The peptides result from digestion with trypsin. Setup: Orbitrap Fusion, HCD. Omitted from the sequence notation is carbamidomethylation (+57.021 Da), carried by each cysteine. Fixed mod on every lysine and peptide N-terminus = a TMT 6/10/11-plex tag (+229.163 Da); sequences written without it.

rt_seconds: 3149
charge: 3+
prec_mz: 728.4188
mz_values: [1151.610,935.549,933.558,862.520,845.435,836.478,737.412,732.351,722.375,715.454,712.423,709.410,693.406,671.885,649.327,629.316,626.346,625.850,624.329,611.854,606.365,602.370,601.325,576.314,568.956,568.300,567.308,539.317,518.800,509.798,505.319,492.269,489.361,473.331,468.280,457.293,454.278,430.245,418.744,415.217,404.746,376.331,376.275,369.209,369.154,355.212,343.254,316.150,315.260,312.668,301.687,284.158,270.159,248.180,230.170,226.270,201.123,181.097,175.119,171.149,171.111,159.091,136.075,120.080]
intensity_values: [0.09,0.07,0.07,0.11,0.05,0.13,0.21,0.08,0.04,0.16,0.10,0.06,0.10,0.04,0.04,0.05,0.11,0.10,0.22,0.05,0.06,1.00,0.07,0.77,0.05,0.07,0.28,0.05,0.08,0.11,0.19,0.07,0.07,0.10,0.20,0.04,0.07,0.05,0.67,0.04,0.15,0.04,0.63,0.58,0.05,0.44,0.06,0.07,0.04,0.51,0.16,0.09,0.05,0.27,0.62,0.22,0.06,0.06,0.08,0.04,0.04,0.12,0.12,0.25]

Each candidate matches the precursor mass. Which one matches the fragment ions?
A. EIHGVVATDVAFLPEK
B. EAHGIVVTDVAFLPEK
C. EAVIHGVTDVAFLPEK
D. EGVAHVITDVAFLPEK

Candidate B: EAHGIVVTDVAFLPEK. Matched fragment ions of the b and y series: 13 for A, 21 for B, 16 for C and 13 for D.

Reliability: 0.99
Fragment annotation: immonium F (120.08), internal-GI (171.11), internal-VT (201.12), cleaved tag (230.17), b3^2+ (284.16), y3^2+ (301.69), b4^2+ (312.67), internal-VTD (316.15), b5^2+ (369.21), y1 (376.28), internal-VVTD (415.22), b6^2+ (418.74), b2 (430.25), b7^2+ (468.28), y2 (505.32), b8-18^2+ (509.80), b8^2+ (518.80), a3 (539.32), b3 (567.31), b9^2+ (576.31), y3 (602.37), b4 (624.33), b10^2+ (625.85), y4 (715.45), b5 (737.41), b6 (836.48), y5 (862.52), y6 (933.56), b7 (935.55)